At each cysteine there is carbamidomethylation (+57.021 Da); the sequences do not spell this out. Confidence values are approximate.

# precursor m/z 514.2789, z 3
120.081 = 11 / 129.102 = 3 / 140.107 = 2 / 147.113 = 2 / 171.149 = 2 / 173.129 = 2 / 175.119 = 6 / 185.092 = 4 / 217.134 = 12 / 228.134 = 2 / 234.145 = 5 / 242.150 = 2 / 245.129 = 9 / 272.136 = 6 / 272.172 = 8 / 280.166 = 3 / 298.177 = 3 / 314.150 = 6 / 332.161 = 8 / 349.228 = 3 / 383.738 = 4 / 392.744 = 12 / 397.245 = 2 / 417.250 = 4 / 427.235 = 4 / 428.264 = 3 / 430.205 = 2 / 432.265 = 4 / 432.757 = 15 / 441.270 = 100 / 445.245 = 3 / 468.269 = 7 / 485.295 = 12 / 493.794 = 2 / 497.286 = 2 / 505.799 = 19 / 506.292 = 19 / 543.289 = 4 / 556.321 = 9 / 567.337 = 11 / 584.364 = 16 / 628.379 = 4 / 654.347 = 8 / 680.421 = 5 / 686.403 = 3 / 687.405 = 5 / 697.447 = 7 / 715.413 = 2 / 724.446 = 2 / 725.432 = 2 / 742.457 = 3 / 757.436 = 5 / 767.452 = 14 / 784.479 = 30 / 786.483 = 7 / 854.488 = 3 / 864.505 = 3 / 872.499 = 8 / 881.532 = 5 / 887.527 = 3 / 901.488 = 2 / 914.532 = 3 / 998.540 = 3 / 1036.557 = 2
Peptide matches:
1) RN[Deamidated]GTLPWLRPDSK (confidence 0.90)
Elemental formula: C68H109N21O20; Calculated mass: 1539.8158 Da; Share of listed intensity explained: 10%; Bonds covered: 7 of 12; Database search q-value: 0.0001; Species: Homo sapiens; Observed mass: 1539.815 Da
Fragment annotation: 129.10 [y1-H2O+], 147.11 [y1+], 234.15 [y2+], 272.14 [b2+], 430.21 [b4+], 543.29 [b5+], 556.32 [y9++], 654.35 [b11++], 715.41 [y6+], 901.49 [y7+], 998.54 [y8+]

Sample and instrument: Species listed for the study: Escherichia coli and Homo sapiens. The sample: strain: A549; material: cells; treatment: 4% formaldehyde fixation; dose: 1 mM labeling reagent; time: 30 min labeling; medium: Ham's F-12K with 10% FBS. Digestion: trypsin. The mass spectrometer used was Orbitrap Eclipse, with HCD as the fragmentation method.